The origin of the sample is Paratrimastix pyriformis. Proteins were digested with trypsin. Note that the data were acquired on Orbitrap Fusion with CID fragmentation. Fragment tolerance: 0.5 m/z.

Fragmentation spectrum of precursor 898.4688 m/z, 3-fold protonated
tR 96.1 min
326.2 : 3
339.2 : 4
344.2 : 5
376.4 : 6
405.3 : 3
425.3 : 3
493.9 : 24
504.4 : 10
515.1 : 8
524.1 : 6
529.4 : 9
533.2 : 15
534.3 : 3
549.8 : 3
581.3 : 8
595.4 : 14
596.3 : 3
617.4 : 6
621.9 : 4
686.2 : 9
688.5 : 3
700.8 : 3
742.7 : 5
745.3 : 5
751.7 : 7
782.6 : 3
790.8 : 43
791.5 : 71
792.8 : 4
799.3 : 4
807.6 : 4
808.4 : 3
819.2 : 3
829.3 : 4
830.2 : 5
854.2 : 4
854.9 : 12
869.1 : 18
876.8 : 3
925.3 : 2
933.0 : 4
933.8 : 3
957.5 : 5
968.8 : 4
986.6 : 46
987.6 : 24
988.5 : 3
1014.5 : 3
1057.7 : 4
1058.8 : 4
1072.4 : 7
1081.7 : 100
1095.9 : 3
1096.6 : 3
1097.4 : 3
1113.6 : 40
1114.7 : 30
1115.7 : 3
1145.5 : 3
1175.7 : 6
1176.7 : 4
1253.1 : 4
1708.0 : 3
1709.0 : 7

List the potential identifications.
(ac)-M(ox)QSQPQAQGVPIQGGAAPSGGAIQK(tmt)
Confidence in the match: very high, 99%
Other contenders: none

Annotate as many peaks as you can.
y_1 (376.4); b_3 (405.3); y_8(2+) (493.9); y_2 (504.4); y_9(2+) (529.4); b_4 (533.2); b_4 isotope (534.3); y_3 (617.4); y_12(2+) (621.9); y_13(2+) (686.2); y_4 (688.5); y_15(2+) (790.8); b_7 (829.3); y_17(2+) (869.1); y_18(2+) (933.0); b_8 (957.5); y_19(2+) (968.8); y_8 (986.6); y_8 isotope (987.6); b_9 (1014.5); y_9 (1057.7); b_10-NH3 (1096.6); b_10 (1113.6); b_10 isotope (1114.7); b_17 (1708.0)

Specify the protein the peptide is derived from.
Uncharacterized protein (PAPYR_11832, A0ABQ8UA02), residues 1 to 25.

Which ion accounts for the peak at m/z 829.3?
m/z 829.3 is labelled b_7, which refers to the first 7 residues (MQSQPQA), charge 1+.